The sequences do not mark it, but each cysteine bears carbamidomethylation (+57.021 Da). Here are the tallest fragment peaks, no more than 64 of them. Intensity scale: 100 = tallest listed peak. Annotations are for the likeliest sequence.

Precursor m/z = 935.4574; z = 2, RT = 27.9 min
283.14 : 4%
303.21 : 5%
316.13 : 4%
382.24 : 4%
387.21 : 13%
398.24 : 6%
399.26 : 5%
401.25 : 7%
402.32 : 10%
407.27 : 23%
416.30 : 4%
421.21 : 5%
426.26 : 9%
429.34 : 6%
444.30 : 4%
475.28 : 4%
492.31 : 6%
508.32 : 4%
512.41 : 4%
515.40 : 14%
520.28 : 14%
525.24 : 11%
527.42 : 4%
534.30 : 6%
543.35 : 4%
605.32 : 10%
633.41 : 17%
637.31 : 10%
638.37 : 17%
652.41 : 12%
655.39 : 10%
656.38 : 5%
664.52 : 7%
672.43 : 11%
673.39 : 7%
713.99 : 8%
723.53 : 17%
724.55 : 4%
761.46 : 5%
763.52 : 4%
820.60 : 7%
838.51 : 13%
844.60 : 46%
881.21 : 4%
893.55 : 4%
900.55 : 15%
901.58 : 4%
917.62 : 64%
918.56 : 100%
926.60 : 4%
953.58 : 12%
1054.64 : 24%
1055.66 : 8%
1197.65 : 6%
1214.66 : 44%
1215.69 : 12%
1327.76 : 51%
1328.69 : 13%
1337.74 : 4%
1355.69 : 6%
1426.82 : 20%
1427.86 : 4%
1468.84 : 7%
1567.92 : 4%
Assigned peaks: [(303.21, "y2"), (402.32, "y3"), (515.40, "y4"), (652.41, "y5"), (723.53, "y6"), (838.51, "y7"), (953.58, "y8"), (1054.64, "y9"), (1214.66, "y10"), (1327.76, "y11"), (664.52, "y11(2+)"), (1426.82, "y12"), (713.99, "y12(2+)"), (763.52, "y13(2+)"), (444.30, "b4"), (543.35, "b5"), (917.62, "b8"), (1355.69, "b12"), (1468.84, "b13"), (1567.92, "b14"), (1197.65, "y10-NH3"), (655.39, "y11-H2O(2+)"), (426.26, "b4-H2O"), (525.24, "b5-H2O"), (638.37, "b6-H2O"), (900.55, "b8-NH3"), (1337.74, "b12-H2O"), (416.30, "a4"), (926.60, "parent-H2O(2+)"), (724.55, "y6 iso1"), (901.58, "b8-NH3 iso1"), (1055.66, "y9 iso1"), (1215.69, "y10 iso1"), (1328.69, "y11 iso1"), (1427.86, "y12 iso1")]
Call: ETNVVLCTDDAHLVQR [99%]
Modifications: only the fixed ones
Formula: C77H128N24O28S
Calculated mass: 1868.9051 Da
Error: -2.6 ppm
Intensity explained: 57%
Cleavages seen: 12 of 15
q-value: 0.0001
Protein: Uncharacterized protein (Tb04.2L9.800, Q581S8)
Organism: Trypanosoma brucei
Precursor neutral mass: 1868.900 Da

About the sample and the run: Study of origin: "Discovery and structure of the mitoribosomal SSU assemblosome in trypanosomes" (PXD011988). Sampled organism(s): Trypanosoma brucei brucei TREU927. Enzyme used for proteolysis: trypsin. Acquired on LTQ Orbitrap Elite. Expect fragment mass errors of up to 0.5 m/z.